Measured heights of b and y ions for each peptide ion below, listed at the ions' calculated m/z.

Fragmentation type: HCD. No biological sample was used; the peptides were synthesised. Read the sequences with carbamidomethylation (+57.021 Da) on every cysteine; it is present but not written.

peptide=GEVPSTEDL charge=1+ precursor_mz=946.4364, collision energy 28
<peaks>
  187.071;3 b2
  247.129;2 y2
  286.140;8 b3
  376.171;1 y3
  383.193;2 b4
  470.225;1 b5
  477.219;4 y4
  564.251;2 y5
  571.272;3 b6
  661.304;100 y6
  700.315;6 b7
  760.372;9 y7
</peaks>

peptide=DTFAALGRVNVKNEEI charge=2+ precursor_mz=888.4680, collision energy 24
<peaks>
  132.102;2 y1
  217.082;5 b2
  261.145;6 y2
  364.150;10 b3
  390.187;2 y3
  435.187;16 b4
  504.230;17 y4
  506.225;25 b5
  572.809;1 b11++
  579.317;2 y10++
  619.309;9 b6
  632.325;41 y5
  635.859;3 y11++
  636.857;4 b12++
  671.378;8 y12++
  676.330;3 b7
  693.878;36 b13++
  706.896;8 y13++
  731.393;10 y6
  758.399;67 b14++
  780.431;14 y14++
  822.921;100 b15++
  830.954;31 y15++
  832.431;22 b8
  845.436;12 y7
  931.500;17 b9
  944.505;5 y8
  1045.542;16 b10
  1100.606;3 y9
  1144.611;44 b11
  1157.627;17 y10
  1270.711;7 y11
  1272.706;23 b12
  1341.749;5 y12
  1386.749;3 b13
  1412.786;3 y13
</peaks>

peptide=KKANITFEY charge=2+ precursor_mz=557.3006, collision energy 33
<peaks>
  182.081;100 y1
  257.197;11 b2
  311.124;10 y2
  328.234;5 b3
  328.708;5 b6++
  402.242;10 b7++
  442.277;6 b4
  458.192;3 y3
  466.764;10 b8++
  555.361;27 b5
  559.240;1 y4
  656.409;30 b6
  803.477;32 b7
  932.520;27 b8
  985.499;1 y8
</peaks>

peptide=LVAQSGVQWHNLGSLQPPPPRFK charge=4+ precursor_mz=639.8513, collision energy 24
<peaks>
  147.113;1 y1
  213.160;47 b2
  284.197;9 b3
  294.181;1 y2
  322.698;1 y5++
  371.224;6 y6++
  412.255;4 b4
  419.750;100 y7++
  483.780;3 y8++
  484.277;1 y13+++
  499.287;3 b5
  553.791;1 b10++
  556.309;1 b6
  591.990;2 y15+++
  610.812;2 b11++
  634.676;7 y16+++
  644.388;8 y5
  667.354;3 b12++
  667.699;1 y17+++
  686.706;7 y18+++
  695.865;3 b13++
  715.717;20 y19+++
  725.912;1 y13++
  739.381;14 b14++
  741.441;15 y6
  758.403;10 y20+++
  782.082;48 y21+++
  783.436;5 b8
  794.441;1 y14++
  795.923;4 b15++
  815.105;3 y22+++
  838.493;45 y7
  859.952;7 b16++
  951.510;1 y16++
  1073.071;3 y19++
  1220.617;1 b11
</peaks>

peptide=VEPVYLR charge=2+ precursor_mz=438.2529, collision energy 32
<peaks>
  175.119;12 y1
  229.118;17 b2
  275.671;1 y4++
  288.203;5 y2
  324.197;34 y5++
  451.266;49 y3
  550.335;31 y4
  647.388;100 y5
  776.430;3 y6
</peaks>

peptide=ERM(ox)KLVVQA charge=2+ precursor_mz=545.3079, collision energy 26
<peaks>
  218.114;63 y2
  286.151;4 b2
  317.182;27 y3
  387.221;10 b6++
  416.250;6 y4
  436.755;18 b7++
  480.787;24 y8++
  500.784;72 b8++
  561.281;6 b4
  674.365;14 b5
  773.434;59 b6
  872.502;100 b7
</peaks>